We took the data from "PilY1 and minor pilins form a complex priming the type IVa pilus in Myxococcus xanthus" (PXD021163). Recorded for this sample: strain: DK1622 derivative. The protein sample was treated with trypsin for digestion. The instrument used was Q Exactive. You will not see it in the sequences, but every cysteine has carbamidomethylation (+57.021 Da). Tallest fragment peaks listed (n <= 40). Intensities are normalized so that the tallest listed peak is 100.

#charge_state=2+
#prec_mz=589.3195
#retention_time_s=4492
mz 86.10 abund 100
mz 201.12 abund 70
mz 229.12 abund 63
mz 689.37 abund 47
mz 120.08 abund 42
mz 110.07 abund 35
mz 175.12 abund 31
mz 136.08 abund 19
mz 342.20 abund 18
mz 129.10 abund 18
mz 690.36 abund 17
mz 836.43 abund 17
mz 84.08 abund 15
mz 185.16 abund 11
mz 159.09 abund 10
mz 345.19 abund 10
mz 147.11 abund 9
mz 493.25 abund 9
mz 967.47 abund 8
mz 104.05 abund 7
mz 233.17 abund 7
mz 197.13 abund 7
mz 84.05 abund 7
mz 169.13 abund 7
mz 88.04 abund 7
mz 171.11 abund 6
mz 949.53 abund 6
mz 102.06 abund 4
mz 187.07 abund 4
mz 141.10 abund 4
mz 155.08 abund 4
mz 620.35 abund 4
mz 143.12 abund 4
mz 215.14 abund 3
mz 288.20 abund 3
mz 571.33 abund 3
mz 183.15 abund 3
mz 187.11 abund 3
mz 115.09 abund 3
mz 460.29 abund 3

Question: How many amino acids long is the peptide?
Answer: Residues: 11.

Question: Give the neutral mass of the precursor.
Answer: Using (m/z − 1.00728) × 2, the mass is 1176.624 Da.

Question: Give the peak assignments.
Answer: 86.10 is L/I immonium | 201.12 is a(2) | 229.12 is b(2) | 689.37 is y(7) | 120.08 is F immonium | 342.20 is b(3) | 129.10 is y(1)-H2O | 836.43 is y(8) | 84.08 is K-NH3 immonium | 345.19 is y(7)²⁺ | 147.11 is y(1) | 493.25 is y(5) | 104.05 is M immonium | 197.13 is internal PV | 169.13 is internal PV-CO | 88.04 is a(1)

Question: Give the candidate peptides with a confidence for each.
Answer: DILFPVGGMTK
Chance of being right: 0.99

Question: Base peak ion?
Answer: m/z 86.10: L/I immonium, the immonium ion of leucine or isoleucine.

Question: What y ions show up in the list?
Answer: y1, y5, y7 and y8.